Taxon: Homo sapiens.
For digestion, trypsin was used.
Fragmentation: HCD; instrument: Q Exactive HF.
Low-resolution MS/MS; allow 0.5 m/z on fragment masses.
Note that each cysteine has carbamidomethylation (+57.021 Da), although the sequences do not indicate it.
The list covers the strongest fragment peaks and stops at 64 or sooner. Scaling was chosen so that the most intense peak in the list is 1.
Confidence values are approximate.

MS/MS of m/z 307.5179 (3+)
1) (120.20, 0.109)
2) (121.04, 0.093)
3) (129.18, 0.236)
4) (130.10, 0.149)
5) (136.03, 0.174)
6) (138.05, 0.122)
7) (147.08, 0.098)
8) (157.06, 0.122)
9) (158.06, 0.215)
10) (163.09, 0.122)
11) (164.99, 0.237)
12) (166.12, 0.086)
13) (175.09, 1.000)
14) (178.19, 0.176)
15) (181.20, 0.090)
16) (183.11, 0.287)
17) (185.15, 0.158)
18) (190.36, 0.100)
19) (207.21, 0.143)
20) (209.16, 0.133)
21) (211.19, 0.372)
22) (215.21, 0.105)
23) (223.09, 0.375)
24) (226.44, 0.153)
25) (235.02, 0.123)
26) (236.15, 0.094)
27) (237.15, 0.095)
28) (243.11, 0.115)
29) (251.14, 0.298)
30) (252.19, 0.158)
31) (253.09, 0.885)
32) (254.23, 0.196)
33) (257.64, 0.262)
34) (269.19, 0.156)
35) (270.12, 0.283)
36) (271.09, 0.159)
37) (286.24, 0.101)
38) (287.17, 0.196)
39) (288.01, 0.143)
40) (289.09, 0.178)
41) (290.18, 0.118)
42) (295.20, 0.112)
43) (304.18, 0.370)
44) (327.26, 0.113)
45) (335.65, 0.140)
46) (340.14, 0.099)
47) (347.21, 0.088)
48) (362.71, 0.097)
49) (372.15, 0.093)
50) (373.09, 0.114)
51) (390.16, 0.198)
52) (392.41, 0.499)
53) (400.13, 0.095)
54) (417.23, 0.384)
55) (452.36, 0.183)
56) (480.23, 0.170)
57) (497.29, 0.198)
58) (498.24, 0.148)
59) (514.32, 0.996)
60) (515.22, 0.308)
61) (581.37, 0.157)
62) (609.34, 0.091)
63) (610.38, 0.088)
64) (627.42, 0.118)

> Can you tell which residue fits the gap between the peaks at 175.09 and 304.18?
A gap of 129.09 fits glutamate (E), residue mass 129.04.

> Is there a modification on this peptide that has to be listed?
No reportable modification.

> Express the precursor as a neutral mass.
Neutral mass = 3 × (m/z − 1.00728) = 919.532 Da.

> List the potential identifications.
1. HLRPLER 99%

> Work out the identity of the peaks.
y1 175.09; y2 304.18; y3 417.23; y4 514.32; y4^2+ 257.64; y5^2+ 335.65; y6^2+ 392.41; b2 251.14; b4^2+ 253.09; y1-H2O 157.06; y1-NH3 158.06; y2-NH3 287.17; a2 223.09; y4 M+1 515.22

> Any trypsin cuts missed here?
The peptide contains none.

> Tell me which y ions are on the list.
y1, y2, y3, y4, y5 and y6.